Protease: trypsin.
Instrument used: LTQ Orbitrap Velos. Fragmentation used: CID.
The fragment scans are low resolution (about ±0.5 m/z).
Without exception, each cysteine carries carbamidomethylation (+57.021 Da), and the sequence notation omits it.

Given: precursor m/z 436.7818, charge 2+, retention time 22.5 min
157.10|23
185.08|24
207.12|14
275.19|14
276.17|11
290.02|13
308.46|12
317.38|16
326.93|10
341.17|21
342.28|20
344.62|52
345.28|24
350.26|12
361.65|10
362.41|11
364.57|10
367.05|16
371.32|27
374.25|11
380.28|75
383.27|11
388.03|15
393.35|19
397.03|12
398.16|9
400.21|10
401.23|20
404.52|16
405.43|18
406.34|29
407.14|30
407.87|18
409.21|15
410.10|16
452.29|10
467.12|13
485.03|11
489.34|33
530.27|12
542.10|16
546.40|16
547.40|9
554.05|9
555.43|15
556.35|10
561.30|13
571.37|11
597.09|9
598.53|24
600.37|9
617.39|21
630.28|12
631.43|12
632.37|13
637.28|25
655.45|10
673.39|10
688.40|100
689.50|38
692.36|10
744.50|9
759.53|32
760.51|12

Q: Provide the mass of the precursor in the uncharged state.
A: 871.549 Da. Working: subtract the proton mass 1.00728 from the m/z, then multiply by 2.

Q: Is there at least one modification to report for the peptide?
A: Modifications to report: none.

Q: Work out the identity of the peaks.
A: 688.40 y6 | 380.28 y7^2 | 344.62 y6^2 | 689.50 y6 13C | 489.34 y4 | 759.53 y7 | 185.08 b2 | 157.10 a2 | 617.39 y5 | 275.19 y2 | 760.51 y7 13C | 600.37 y5-NH3

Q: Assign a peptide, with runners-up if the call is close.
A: LAAQTIKK (confidence 0.99)